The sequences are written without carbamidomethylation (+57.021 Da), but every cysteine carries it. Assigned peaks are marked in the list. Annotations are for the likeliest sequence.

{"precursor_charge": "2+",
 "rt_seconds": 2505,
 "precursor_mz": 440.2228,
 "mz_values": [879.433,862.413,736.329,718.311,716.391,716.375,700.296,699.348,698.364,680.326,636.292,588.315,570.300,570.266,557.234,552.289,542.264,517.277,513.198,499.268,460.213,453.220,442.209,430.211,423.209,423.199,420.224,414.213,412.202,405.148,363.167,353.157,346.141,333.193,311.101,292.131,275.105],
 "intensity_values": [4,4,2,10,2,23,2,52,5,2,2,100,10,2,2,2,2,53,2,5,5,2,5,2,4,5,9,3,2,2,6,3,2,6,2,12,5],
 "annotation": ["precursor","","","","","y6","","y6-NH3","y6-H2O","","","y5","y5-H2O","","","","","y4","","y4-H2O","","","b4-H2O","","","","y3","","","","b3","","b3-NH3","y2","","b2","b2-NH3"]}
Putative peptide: YQAPSWK
Conf.: 0.99
Modifications: none; Backbone bonds with an ion: 5 of 6; Observed mass: 878.431 Da; Termini: one end was not made by the enzyme; Order not shown by the fragments: W6-K7

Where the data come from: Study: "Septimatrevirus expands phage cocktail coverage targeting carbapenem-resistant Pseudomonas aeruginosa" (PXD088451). The proteins were cleaved with trypsin. Acquisition was done on timsTOF HT.